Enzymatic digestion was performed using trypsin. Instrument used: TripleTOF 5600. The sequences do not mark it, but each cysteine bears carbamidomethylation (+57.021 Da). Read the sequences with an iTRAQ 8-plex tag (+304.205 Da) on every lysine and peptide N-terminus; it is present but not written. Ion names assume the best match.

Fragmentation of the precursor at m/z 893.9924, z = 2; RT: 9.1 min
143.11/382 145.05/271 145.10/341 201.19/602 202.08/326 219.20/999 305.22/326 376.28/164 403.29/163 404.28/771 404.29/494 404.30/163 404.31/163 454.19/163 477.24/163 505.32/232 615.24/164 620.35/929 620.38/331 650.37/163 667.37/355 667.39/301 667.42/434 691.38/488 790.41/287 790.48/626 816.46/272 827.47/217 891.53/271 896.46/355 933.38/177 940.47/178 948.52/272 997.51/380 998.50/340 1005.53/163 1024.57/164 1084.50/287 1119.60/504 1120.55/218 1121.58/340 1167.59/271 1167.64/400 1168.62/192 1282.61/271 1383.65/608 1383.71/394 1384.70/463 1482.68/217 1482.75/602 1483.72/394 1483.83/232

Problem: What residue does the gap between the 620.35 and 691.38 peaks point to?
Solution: Between the peaks lies a gap of 71.03, matching alanine (A), for which the residue mass is 71.04.

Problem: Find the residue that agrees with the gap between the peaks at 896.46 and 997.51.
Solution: It works out to 101.05, which fits threonine (T) (residue mass 101.05).

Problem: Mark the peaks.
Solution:
- 376.28: a(1)
- 404.28: b(1)
- 505.32: b(2)
- 620.35: b(3)
- 650.37: y(3)-17
- 667.39: y(3)
- 691.38: b(4)
- 827.47: b(11)^2+
- 896.46: y(6)
- 948.52: b(7)
- 997.51: y(7)
- 1167.64: y(9)
- 1383.71: y(11)

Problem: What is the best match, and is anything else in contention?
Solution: VTDAVTGGDKTD (confidence 0.99)